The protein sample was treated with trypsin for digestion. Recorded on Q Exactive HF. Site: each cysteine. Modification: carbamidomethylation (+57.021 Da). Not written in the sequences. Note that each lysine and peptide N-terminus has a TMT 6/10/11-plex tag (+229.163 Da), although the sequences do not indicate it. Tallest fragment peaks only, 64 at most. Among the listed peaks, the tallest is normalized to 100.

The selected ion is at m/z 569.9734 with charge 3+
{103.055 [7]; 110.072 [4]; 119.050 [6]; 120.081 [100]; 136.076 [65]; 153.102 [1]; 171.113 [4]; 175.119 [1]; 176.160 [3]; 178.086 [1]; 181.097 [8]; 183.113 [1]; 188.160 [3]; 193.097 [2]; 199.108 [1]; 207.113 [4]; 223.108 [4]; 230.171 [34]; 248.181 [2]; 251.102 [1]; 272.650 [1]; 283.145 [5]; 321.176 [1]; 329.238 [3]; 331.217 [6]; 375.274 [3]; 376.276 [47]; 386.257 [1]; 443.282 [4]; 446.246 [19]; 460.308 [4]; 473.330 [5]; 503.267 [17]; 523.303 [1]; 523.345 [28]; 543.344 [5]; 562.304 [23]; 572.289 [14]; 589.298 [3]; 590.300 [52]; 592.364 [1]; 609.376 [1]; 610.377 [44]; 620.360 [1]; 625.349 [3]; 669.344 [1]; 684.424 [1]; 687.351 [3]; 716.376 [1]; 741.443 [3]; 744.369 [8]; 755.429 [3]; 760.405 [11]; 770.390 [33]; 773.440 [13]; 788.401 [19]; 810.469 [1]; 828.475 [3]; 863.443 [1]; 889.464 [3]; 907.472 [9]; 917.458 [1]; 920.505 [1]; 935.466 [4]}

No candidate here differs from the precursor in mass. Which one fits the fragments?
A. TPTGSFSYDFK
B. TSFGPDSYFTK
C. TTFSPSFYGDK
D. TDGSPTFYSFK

The peptide is TDGSPTFYSFK (D).

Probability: 99%
Fragment ions:
| m/z | ion |
|---|---|
| 376.276 | y1 |
| 523.345 | y2 |
| 610.377 | y3 |
| 773.440 | y4 |
| 920.505 | y5 |
| 331.217 | b1 |
| 446.246 | b2 |
| 503.267 | b3 |
| 590.300 | b4 |
| 687.351 | b5 |
| 788.401 | b6 |
| 935.466 | b7 |
| 592.364 | y3-H2O |
| 755.429 | y4-H2O |
| 572.289 | b4-H2O |
| 669.344 | b5-H2O |
| 770.390 | b6-H2O |
| 917.458 | b7-H2O |
| 562.304 | a4 |
| 760.405 | a6 |
| 907.472 | a7 |
| 171.113 | internal-PT-CO |
| 181.097 | internal-PT-H2O |
| 199.108 | internal-PT |
| 223.108 | internal-YS-CO |
| 251.102 | internal-YS |
| 120.081 | immonium F |
| 136.076 | immonium Y |
| 230.171 | intact tag |